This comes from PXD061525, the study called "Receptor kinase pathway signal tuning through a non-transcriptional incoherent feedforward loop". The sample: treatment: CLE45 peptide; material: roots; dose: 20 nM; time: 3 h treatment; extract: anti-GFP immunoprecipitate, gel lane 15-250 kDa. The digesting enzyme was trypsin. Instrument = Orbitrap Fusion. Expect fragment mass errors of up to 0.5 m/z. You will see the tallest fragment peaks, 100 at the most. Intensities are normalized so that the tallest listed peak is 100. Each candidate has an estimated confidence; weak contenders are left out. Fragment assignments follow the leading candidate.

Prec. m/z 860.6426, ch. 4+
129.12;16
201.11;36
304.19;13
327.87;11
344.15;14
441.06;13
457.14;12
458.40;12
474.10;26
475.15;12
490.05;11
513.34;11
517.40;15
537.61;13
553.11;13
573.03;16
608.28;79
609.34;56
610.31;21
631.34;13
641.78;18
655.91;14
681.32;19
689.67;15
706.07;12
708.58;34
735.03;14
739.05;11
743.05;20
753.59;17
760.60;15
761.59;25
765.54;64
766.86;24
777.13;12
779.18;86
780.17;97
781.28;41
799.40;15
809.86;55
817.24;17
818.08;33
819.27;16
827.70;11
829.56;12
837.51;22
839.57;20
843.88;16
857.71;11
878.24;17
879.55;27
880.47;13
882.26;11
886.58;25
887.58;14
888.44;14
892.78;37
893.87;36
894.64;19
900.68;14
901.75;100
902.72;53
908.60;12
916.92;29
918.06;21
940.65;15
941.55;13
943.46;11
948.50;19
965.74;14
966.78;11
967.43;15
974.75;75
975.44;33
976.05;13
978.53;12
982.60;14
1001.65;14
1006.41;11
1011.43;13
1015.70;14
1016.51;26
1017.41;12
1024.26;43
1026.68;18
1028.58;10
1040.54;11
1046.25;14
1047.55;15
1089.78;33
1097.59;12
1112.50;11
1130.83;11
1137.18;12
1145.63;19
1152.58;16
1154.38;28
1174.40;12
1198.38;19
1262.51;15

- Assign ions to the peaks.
  a2 at 201.11, b3 at 344.15, y4 at 517.40, y6 at 760.60, y15(2+) at 916.92, y16(2+) at 974.75, y8 at 1001.65, y17(2+) at 1024.26, b18(2+) at 1040.54, y18(2+) at 1089.78, y9 at 1130.83, y19(2+) at 1154.38, b11 at 1262.51

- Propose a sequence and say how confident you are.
  DIDTETQNESEMVDDEDLTEEQIKDEIKK
Confidence: firm